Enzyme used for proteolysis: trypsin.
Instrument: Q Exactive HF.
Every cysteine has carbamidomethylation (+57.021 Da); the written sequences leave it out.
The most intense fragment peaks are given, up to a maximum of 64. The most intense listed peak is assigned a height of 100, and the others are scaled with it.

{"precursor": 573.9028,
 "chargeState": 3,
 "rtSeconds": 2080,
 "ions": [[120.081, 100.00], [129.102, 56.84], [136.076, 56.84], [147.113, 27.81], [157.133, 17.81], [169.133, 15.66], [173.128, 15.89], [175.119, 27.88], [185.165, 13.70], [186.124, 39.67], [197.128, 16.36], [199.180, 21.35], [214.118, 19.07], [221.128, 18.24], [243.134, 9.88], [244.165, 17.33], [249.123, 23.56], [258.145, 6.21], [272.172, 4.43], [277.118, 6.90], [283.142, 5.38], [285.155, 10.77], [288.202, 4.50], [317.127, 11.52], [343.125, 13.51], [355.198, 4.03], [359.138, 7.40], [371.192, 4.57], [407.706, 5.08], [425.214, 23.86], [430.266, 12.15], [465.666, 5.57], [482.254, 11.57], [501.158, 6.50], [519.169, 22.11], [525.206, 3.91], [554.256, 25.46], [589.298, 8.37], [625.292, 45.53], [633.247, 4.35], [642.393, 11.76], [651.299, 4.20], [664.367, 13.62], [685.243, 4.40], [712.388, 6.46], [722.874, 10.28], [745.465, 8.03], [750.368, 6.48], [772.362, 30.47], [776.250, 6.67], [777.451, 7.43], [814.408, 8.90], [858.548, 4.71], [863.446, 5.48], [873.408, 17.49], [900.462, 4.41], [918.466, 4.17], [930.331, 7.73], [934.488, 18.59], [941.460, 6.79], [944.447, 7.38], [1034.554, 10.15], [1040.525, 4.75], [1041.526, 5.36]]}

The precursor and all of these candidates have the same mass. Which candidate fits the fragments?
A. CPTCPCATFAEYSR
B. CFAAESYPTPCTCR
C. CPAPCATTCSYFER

A
The b and y ions that match come to 10 for A, 1 for B and 1 for C.

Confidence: high, 99%
What each peak is: 120.08 immonium F | 136.08 immonium Y | 175.12 y(1) | 359.14 b(3) | 425.21 y(3) | 501.16 b(4)-H2O | 519.17 b(4) | 554.26 y(4) | 625.29 y(5) | 772.36 y(6) | 776.25 b(6) | 873.41 y(7) | 930.33 b(8)-H2O | 944.45 y(8)